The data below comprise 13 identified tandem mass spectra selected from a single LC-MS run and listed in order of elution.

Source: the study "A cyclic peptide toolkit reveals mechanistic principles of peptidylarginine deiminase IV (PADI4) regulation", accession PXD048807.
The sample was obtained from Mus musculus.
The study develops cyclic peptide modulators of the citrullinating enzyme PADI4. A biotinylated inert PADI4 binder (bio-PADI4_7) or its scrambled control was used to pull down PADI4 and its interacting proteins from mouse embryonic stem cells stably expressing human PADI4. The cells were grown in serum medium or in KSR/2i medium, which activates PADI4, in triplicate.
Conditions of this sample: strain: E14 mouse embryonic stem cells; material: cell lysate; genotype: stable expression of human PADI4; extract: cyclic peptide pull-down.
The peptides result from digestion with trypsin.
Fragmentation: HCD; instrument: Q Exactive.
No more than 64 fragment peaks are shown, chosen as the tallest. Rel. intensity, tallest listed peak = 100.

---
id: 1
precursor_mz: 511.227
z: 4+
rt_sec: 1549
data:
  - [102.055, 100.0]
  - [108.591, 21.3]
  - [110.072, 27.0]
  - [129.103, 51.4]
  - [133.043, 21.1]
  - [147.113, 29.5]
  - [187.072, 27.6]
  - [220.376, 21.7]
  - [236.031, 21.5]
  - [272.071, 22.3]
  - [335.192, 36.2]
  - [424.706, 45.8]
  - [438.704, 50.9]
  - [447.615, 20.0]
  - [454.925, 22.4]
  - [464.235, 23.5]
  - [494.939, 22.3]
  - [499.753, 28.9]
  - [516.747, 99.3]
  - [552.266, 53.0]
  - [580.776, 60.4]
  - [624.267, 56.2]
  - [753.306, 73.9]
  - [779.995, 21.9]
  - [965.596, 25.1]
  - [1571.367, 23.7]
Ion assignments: 102.06 (E immonium), 516.75 (b11^2), 753.31 (y6), 580.78 (b13^2), 624.27 (y5), 552.27 (b12^2), 129.10 (y1-H2O), 438.70 (b9^2), 335.19 (y3), 147.11 (y1), 187.07 (internal GE), 110.07 (H immonium), 464.24 (y4), 133.04 (C(cam) immonium)
Peptide call: LDSTHHGGAVGAGEEC(+57.02)ESTK 90%
Modifications: carbamidomethylation on C16; Share of listed intensity explained: 71%; Order taken from the database: L1-A9, V10-G11, S18-T19

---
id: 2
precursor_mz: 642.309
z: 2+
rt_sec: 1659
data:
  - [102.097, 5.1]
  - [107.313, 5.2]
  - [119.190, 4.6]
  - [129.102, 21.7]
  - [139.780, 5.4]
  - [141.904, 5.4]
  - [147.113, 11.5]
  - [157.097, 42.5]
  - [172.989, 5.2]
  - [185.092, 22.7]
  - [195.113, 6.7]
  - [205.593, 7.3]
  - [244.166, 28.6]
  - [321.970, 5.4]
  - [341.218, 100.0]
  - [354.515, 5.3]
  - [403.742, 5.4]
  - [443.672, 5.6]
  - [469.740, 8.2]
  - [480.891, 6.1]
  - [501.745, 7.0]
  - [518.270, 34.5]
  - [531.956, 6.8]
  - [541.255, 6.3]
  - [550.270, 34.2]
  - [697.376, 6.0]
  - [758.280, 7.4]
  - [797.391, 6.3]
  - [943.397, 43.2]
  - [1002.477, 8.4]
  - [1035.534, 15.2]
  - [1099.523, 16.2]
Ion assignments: 341.22 (y3), 943.40 (b9), 244.17 (y2), 129.10 (y1-H2O), 147.11 (y1)
Peptide call: KGPSEDDVDPPK 90%
Modifications: none; Share of listed intensity explained: 41%; Order taken from the database: K1-D9

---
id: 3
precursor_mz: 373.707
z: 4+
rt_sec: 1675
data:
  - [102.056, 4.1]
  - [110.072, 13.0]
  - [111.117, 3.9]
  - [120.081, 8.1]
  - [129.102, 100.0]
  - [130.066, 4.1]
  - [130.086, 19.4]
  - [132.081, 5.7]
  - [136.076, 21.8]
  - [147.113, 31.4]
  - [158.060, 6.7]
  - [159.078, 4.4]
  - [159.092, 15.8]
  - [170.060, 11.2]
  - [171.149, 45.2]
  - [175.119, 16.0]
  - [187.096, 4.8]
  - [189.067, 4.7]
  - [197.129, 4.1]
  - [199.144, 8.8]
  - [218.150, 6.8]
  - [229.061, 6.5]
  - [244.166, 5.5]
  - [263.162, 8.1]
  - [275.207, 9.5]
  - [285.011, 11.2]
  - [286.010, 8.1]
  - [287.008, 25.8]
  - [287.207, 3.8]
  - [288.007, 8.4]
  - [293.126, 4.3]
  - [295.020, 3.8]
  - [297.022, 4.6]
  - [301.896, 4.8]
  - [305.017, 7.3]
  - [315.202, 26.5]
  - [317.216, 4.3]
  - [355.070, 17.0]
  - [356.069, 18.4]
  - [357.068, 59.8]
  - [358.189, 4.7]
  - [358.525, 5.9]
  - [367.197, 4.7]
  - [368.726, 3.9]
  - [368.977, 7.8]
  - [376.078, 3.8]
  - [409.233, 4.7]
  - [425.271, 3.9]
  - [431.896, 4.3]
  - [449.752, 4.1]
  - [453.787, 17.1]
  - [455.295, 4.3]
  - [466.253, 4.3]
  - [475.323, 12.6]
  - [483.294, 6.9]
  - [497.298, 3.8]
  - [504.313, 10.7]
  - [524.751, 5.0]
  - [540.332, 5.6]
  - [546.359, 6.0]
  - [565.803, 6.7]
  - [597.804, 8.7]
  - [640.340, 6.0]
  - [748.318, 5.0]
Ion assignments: 129.10 (y1-H2O), 171.15 (a2), 147.11 (y1), 130.09 (y1-NH3), 475.32 (y4), 275.21 (y2), 199.14 (b2), 597.80 (y10^2), 565.80 (y10-CH4SO^2), 546.36 (y5), 524.75 (y9-H2O^2), 431.90 (y11^3), 102.06 (E immonium)
Peptide call: VVVKEEM(+15.99)DASIKK 99%
Modifications: oxidation on M7; Share of listed intensity explained: 36%; Order taken from the database: K4-D8, S10-I11

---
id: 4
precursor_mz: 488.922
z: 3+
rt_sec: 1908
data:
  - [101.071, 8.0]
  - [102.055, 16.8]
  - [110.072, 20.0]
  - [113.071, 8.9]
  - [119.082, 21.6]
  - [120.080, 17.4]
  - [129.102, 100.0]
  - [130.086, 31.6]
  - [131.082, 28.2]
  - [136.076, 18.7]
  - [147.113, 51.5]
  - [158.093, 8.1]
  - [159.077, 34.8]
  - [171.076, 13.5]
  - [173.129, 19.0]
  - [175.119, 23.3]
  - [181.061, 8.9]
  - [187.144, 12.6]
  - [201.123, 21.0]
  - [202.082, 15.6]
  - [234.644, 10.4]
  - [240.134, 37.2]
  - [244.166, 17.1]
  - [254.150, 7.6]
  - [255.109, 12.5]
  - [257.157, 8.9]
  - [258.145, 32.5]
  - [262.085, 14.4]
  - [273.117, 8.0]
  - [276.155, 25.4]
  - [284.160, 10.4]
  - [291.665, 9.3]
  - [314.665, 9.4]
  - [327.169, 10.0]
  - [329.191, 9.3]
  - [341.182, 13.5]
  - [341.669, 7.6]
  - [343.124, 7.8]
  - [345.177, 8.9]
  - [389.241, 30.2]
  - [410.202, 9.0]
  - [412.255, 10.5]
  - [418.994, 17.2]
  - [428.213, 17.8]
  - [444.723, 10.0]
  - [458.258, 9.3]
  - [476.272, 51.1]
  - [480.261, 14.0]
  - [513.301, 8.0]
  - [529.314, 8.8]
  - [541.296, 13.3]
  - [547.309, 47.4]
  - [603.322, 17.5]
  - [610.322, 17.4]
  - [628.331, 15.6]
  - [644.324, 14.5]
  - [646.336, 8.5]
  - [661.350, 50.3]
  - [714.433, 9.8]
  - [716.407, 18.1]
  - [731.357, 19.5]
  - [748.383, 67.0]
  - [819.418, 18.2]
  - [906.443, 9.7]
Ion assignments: 129.10 (y1-H2O), 748.38 (y7), 147.11 (y1), 476.27 (y4), 661.35 (y6), 547.31 (y5), 240.13 (b2-H2O), 159.08 (internal SA), 258.15 (b2), 130.09 (y1-NH3), 389.24 (y3), 131.08 (internal SA-CO), 276.16 (y2), 201.12 (internal SL), 731.36 (y7-NH3), 173.13 (internal SL-CO), 819.42 (y8), 428.21 (b4-H2O), 102.06 (a1), 202.08 (internal SN), 628.33 (b6-H2O), 644.32 (y6-NH3), 341.18 (b3-H2O), 541.30 (b5-H2O), 255.11 (internal ASN-H2O), 444.72 (y9-H2O^2), 906.44 (y9), 314.67 (b6-H2O^2), 458.26 (y4-H2O), 646.34 (b6), 273.12 (internal ASN)
Peptide call: EKTSLSASNASLEK 99%
Modifications: none; Share of listed intensity explained: 67%; Order taken from the database: E1-K2, T3-L5

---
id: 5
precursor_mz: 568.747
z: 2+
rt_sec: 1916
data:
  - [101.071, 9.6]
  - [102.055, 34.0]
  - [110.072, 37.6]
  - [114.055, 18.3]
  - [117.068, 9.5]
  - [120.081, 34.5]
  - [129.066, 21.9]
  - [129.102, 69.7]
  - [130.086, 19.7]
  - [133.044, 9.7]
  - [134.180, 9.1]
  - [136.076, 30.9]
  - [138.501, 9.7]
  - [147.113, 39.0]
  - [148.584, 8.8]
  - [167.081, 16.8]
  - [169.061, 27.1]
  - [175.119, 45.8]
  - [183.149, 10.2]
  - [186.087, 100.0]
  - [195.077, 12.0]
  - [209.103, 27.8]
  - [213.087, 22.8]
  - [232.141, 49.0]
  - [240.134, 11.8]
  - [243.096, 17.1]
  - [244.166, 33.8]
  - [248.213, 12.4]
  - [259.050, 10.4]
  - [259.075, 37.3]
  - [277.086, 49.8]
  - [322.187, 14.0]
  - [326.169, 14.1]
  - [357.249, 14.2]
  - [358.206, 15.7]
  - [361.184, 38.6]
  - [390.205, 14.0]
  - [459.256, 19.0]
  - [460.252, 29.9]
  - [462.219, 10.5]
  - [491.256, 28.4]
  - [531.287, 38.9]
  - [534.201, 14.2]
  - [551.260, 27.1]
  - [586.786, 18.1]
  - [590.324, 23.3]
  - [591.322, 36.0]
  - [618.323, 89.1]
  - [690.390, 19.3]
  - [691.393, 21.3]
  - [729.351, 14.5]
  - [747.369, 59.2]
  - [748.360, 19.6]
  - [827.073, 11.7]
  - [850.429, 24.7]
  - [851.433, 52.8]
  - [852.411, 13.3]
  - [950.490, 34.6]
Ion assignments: 618.32 (y6), 747.37 (y7), 232.14 (y2), 175.12 (y1), 531.29 (y5), 361.18 (y3), 102.06 (E immonium), 460.25 (y4), 114.06 (b1), 243.10 (b2), 729.35 (y7-H2O)
Peptide call: (+42.01)-AEM(+15.99)ESAVEGR 99%
Modifications: acetylation on the N-terminus and oxidation on M3; Share of listed intensity explained: 28%; Order taken from the database: none

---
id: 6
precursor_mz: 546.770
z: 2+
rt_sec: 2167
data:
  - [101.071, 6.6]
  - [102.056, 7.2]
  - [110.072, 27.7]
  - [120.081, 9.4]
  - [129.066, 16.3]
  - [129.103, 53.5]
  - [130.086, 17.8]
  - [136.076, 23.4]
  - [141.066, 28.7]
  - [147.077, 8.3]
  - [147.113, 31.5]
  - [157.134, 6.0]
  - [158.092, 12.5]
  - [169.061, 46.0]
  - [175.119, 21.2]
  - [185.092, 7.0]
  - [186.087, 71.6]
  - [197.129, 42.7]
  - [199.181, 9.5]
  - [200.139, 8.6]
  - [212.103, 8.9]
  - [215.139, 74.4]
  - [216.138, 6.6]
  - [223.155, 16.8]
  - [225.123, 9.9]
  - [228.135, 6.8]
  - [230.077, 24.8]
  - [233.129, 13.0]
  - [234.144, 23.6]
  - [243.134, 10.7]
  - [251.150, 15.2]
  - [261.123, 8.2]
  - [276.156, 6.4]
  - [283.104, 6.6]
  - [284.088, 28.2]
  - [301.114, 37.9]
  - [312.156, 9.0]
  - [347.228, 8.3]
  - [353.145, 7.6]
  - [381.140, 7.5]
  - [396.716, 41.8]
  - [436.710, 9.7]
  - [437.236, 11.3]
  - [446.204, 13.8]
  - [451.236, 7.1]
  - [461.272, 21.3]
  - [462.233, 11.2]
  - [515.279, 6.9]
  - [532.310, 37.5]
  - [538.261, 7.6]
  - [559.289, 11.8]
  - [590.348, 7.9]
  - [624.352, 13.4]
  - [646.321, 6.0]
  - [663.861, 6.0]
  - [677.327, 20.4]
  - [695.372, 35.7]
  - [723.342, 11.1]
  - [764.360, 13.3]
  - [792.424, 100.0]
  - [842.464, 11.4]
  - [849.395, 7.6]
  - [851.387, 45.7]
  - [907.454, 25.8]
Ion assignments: 792.42 (y7), 186.09 (b2), 129.10 (y1-H2O), 169.06 (b2-NH3), 396.72 (y7^2), 301.11 (b3), 532.31 (y5), 695.37 (y6), 147.11 (y1), 284.09 (b3-NH3), 907.45 (y8), 230.08 (internal ND), 234.14 (y2), 136.08 (Y immonium), 461.27 (y4), 130.09 (y1-NH3), 446.20 (internal PYAN), 233.13 (internal PY-CO), 158.09 (a2), 559.29 (internal PYANL), 462.23 (internal YANL), 200.14 (internal NL-CO), 347.23 (y3), 261.12 (internal PY), 538.26 (parent-NH3^2), 381.14 (b4-NH3), 515.28 (y5-NH3), 228.14 (internal NL), 283.10 (b3-H2O), 646.32 (internal PYANLS)
Peptide call: ANDPYANLSK 99%
Modifications: none; Share of listed intensity explained: 59%; Order taken from the database: A1-N2

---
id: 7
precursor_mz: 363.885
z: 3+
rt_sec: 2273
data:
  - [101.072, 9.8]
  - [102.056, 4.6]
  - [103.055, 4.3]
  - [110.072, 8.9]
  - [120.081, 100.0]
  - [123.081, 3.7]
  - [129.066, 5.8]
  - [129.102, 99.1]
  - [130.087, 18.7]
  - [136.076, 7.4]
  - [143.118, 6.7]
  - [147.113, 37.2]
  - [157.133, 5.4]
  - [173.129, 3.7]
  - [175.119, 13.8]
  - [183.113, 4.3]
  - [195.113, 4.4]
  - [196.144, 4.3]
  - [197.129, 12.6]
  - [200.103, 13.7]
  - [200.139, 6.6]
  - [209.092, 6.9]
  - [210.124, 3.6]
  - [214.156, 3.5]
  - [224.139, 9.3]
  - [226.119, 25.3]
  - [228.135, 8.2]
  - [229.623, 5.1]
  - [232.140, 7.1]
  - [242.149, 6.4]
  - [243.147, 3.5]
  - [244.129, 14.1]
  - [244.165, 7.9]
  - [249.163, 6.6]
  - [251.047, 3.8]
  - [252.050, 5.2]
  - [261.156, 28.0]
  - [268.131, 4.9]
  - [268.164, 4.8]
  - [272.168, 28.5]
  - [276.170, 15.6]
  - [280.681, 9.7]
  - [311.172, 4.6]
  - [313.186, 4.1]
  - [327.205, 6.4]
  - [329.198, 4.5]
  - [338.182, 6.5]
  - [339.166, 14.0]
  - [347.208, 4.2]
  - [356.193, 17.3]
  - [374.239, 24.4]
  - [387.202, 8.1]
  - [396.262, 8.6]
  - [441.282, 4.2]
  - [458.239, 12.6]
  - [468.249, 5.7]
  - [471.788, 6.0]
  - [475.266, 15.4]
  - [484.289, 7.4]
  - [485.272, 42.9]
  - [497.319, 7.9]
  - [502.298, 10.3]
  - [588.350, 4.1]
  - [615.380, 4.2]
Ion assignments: 120.08 (F immonium), 129.10 (y1-H2O), 485.27 (y4-NH3), 147.11 (y1), 261.16 (y2), 374.24 (y3), 130.09 (y1-NH3), 356.19 (internal QLN), 276.17 (b2), 475.27 (b4), 244.13 (y2-NH3), 200.10 (internal AQ), 458.24 (b4-NH3), 502.30 (y4), 101.07 (Q immonium), 228.14 (internal LN), 484.29 (y4-H2O), 200.14 (internal KA), 242.15 (internal QI), 471.79 (y8^2), 229.62 (b4-NH3^2), 329.20 (b3-H2O), 615.38 (y5), 347.21 (b3), 441.28 (internal KAQI), 588.35 (b5), 313.19 (internal AQI), 243.15 (y2-H2O), 214.16 (internal QI-CO)
Peptide call: FKAQIQLNK 99%
Modifications: none; Share of listed intensity explained: 66%; Order taken from the database: none

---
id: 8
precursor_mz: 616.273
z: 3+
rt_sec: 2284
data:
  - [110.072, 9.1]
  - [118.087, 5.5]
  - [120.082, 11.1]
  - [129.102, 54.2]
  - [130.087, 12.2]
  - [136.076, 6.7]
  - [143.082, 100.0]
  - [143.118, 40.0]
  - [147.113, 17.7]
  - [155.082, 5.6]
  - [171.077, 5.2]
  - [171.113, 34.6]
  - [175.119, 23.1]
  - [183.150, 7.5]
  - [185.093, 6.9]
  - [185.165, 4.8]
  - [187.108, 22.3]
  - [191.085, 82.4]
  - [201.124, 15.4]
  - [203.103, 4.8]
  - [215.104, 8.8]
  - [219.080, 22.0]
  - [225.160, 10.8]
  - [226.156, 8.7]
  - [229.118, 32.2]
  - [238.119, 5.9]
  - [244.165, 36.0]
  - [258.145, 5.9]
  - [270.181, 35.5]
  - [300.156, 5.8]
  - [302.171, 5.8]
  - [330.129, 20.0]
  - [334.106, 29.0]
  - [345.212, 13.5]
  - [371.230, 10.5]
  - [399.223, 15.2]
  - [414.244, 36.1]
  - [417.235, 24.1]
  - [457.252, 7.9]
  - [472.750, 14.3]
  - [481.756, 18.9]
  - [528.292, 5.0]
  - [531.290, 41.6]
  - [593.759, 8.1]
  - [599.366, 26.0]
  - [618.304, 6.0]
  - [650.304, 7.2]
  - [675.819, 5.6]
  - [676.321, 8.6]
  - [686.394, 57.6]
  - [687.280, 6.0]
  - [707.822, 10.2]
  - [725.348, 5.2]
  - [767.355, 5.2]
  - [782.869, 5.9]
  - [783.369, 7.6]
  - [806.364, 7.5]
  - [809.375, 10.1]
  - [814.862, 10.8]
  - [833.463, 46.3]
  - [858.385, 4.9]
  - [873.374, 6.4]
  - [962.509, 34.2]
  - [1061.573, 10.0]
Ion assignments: 191.09 (a2), 129.10 (y1-H2O), 244.17 (y2), 334.11 (b3), 219.08 (b2), 330.13 (internal DVD), 147.11 (y1), 345.21 (y3), 130.09 (y1-NH3), 814.86 (y14^2), 707.82 (y12^2), 809.38 (y7-CH4SO), 110.07 (H immonium), 226.16 (y2-H2O), 676.32 (y12-CH4SO^2 13C), 593.76 (y10^2), 783.37 (y14-CH4SO^2 13C), 650.30 (y11^2), 873.37 (y7), 618.30 (y11-CH4SO^2), 782.87 (y14-CH4SO^2), 675.82 (y12-CH4SO^2)
Peptide call: SMDVDLNQAHM(+15.99)EDTPK 99%
Modifications: oxidation on M11; Share of listed intensity explained: 33%; Order taken from the database: S1-M2, N7-A9, H10-D13
Further peaks fit a co-eluting peptide: GIVEFSGKPAAR, charge 2, m/z 616.34; its peaks: 171.11 (b2), 175.12 (y1), 270.18 (b3), 399.22 (b4), 414.24 (y4), 599.37 (y6), 686.39 (y7), 833.46 (y8), 962.51 (y9), 1061.57 (y10)

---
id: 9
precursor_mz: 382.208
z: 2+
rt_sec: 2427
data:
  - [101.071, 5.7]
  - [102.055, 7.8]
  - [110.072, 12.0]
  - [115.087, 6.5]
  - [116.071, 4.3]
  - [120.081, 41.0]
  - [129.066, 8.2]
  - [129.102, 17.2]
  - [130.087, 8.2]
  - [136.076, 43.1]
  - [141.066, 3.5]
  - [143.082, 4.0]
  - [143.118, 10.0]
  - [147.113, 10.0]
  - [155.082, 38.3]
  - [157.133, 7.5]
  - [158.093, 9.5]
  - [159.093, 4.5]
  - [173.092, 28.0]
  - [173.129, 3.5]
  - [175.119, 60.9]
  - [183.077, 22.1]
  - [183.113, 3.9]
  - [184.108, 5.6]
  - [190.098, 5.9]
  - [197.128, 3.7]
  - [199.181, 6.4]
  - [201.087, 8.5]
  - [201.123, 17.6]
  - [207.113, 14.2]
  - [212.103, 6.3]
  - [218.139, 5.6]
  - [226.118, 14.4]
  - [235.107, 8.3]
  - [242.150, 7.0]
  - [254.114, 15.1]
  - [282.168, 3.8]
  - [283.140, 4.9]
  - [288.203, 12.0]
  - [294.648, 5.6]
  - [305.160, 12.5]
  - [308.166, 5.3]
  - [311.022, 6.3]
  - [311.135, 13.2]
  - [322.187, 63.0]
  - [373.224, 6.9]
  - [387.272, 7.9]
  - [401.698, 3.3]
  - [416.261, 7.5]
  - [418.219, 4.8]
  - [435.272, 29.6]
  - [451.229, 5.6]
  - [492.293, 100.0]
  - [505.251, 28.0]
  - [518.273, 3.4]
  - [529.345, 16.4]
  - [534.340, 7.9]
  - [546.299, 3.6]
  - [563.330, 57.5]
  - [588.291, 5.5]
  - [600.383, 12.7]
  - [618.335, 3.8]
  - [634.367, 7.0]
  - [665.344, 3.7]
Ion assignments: 492.29 (y4), 322.19 (y2), 175.12 (y1), 563.33 (y5), 120.08 (F immonium), 435.27 (y3), 173.09 (a2), 183.08 (b2-H2O), 254.11 (b3-H2O), 311.14 (b4-H2O), 305.16 (y2-NH3), 158.09 (y1-NH3), 201.09 (b2), 129.07 (internal AG), 102.06 (a1), 242.15 (internal AGL), 634.37 (y6), 115.09 (internal AA-CO), 101.07 (internal AG-CO), 143.08 (internal AA), 282.17 (y5^2), 546.30 (y5-NH3)
Peptide call: EAAGLFR 99%
Modifications: none; Share of listed intensity explained: 56%; Order taken from the database: none

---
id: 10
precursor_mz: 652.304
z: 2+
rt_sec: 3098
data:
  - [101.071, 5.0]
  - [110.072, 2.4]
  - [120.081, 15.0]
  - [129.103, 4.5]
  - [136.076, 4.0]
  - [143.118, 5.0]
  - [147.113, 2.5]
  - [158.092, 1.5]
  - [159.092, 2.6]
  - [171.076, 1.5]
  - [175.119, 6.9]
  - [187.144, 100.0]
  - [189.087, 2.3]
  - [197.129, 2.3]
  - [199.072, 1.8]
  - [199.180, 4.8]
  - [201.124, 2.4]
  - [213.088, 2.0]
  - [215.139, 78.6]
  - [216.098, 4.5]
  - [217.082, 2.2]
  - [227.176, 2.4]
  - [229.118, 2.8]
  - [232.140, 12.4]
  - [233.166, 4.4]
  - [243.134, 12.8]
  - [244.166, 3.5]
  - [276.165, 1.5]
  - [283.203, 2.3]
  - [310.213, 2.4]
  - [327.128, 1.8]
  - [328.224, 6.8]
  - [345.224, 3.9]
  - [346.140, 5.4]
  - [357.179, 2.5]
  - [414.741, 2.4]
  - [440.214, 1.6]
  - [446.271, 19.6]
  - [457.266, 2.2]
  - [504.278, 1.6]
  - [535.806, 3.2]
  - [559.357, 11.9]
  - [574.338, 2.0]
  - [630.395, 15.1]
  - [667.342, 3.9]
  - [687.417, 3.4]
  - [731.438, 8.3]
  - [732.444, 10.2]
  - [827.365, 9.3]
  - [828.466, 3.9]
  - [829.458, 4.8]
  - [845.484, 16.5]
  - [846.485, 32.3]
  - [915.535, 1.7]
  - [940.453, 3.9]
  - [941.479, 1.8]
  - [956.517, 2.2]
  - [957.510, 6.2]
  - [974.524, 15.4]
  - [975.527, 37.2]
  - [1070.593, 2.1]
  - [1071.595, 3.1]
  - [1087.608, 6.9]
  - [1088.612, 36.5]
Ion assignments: 120.08 (F immonium), 827.37 (y6), 175.12 (y1), 346.14 (b3-H2O), 136.08 (Y immonium), 940.45 (y7), 667.34 (y5), 189.09 (a2), 217.08 (b2), 199.07 (b2-H2O), 504.28 (y4), 276.17 (y2), 158.09 (y1-NH3)
Peptide call: DTFLC(+57.02)YEVTR 90%
Modifications: carbamidomethylation on C5; Share of listed intensity explained: 10%; Order taken from the database: D1-T2, E7-V8

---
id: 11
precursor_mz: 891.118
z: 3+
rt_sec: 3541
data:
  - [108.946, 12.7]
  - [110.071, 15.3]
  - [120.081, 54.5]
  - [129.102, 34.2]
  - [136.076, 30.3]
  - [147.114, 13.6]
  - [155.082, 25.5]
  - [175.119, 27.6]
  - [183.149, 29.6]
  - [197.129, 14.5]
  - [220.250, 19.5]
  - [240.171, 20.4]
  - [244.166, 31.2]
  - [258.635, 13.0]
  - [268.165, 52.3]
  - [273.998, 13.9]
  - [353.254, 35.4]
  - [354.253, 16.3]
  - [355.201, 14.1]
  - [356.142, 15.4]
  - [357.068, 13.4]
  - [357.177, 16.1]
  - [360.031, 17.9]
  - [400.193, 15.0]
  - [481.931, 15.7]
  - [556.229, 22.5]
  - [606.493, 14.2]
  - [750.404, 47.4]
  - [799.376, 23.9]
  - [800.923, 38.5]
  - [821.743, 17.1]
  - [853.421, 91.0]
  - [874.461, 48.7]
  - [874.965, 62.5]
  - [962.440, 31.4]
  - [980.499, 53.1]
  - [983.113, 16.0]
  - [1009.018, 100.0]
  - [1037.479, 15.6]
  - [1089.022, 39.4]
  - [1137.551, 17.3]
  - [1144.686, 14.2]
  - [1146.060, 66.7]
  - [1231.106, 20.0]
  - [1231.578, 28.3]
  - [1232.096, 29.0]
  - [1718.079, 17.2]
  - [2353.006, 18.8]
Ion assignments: 1009.02 (y19^2), 853.42 (y24^3), 1146.06 (y21^2), 874.97 (y16^2 13C), 120.08 (F immonium), 980.50 (y18^2), 268.17 (b3), 874.46 (y16^2), 750.40 (y14^2), 1089.02 (y20^2), 800.92 (y15^2), 183.15 (a2), 175.12 (y1), 155.08 (internal PG), 240.17 (a3), 1231.11 (y23^2), 1137.55 (y21-NH3^2)
Peptide call: LPGINC(+57.02)GPDFTPSFANLGRPALSNR 90%
Modifications: carbamidomethylation on C6; Share of listed intensity explained: 57%; Order taken from the database: P8-D9, P12-N24

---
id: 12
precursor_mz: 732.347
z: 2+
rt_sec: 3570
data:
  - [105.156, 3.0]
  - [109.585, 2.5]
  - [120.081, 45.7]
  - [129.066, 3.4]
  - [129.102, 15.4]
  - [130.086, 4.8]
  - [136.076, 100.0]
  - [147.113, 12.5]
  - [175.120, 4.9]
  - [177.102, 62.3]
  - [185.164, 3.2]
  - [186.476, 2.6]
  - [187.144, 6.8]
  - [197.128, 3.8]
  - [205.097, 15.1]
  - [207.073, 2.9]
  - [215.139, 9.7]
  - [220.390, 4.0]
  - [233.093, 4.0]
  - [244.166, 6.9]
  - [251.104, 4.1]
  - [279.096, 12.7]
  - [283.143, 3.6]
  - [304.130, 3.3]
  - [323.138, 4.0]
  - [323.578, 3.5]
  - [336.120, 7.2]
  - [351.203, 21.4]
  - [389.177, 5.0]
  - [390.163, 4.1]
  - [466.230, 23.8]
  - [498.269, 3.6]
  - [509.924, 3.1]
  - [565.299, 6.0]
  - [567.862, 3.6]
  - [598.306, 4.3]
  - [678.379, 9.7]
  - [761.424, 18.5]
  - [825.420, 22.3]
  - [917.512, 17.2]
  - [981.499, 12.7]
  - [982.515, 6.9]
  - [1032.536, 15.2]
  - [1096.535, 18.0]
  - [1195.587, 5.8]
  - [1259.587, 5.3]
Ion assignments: 136.08 (Y immonium), 177.10 (a2), 120.08 (F immonium), 466.23 (y4), 825.42 (y7), 351.20 (y3), 761.42 (y7-CH4SO), 1096.54 (y10), 917.51 (y9-CH4SO), 129.10 (y1-H2O), 1032.54 (y10-CH4SO), 205.10 (b2), 279.10 (internal YD), 981.50 (y9), 147.11 (y1), 678.38 (y6), 336.12 (internal YDG), 565.30 (y5), 1259.59 (y11), 130.09 (y1-NH3), 251.10 (internal YD-CO), 304.13 (internal GVM(+15.99))
Peptide call: GFYDGVM(+15.99)LVDGFK 99%
Modifications: oxidation on M7; Share of listed intensity explained: 81%; Order taken from the database: G1-F2, G5-V6, G11-F12

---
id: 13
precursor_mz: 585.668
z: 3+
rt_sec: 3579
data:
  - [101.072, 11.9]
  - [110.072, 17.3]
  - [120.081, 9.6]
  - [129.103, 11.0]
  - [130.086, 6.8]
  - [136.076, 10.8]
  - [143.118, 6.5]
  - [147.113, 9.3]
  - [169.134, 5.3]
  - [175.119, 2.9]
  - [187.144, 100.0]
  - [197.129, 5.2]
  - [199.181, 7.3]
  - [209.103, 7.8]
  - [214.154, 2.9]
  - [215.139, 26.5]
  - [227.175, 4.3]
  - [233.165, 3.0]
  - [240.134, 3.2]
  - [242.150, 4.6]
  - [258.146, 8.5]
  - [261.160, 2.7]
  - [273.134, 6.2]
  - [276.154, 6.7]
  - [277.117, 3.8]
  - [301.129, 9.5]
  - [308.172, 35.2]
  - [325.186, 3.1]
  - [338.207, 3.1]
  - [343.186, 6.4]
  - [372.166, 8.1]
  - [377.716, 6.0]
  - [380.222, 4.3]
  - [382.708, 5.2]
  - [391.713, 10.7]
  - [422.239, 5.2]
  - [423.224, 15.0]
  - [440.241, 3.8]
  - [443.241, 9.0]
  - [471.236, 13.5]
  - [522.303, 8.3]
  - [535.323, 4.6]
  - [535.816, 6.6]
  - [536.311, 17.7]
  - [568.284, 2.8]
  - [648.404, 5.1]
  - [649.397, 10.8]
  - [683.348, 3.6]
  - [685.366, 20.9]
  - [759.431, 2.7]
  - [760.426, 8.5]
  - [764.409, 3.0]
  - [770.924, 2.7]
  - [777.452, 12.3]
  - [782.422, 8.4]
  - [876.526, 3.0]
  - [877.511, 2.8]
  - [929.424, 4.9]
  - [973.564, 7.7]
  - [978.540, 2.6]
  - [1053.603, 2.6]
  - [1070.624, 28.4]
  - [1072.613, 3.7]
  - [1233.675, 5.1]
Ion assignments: 187.14 (a2), 308.17 (internal VAH), 1070.62 (y9), 215.14 (b2), 685.37 (b6), 536.31 (y4), 110.07 (H immonium), 423.22 (y3), 471.24 (internal VAHY), 777.45 (y6), 101.07 (Q immonium), 129.10 (y1-H2O), 136.08 (Y immonium), 649.40 (y5), 391.71 (b7^2), 120.08 (F immonium), 301.13 (internal HY), 147.11 (y1), 760.43 (y6-NH3), 258.15 (y2-H2O), 782.42 (b7), 522.30 (b5), 372.17 (internal AHY), 209.10 (internal AH), 973.56 (y8), 199.18 (internal IL-CO), 130.09 (y1-NH3), 276.15 (y2), 535.82 (y9^2), 343.19 (b6^2), 273.13 (internal HY-CO), 422.24 (internal PPVQ), 197.13 (b2-H2O), 382.71 (b7-H2O^2), 648.40 (internal PPVQIL), 1233.68 (y10), 242.15 (internal QI), 535.32 (internal PPVQI), 380.22 (y6-H2O^2), 227.18 (internal IL), 277.12 (internal FE), 440.24 (b8^2), 325.19 (internal PVQ), 764.41 (b7-H2O), 233.17 (internal LF-CO), 876.53 (y7), 214.15 (internal QI-CO), 261.16 (internal LF), 770.92 (y13^2), 759.43 (y6-H2O), 978.54 (b9), 1053.60 (y9-NH3)
Peptide call: TLVAHYPPVQILFEK 99%
Modifications: none; Share of listed intensity explained: 91%; Order taken from the database: T1-L2, V3-H5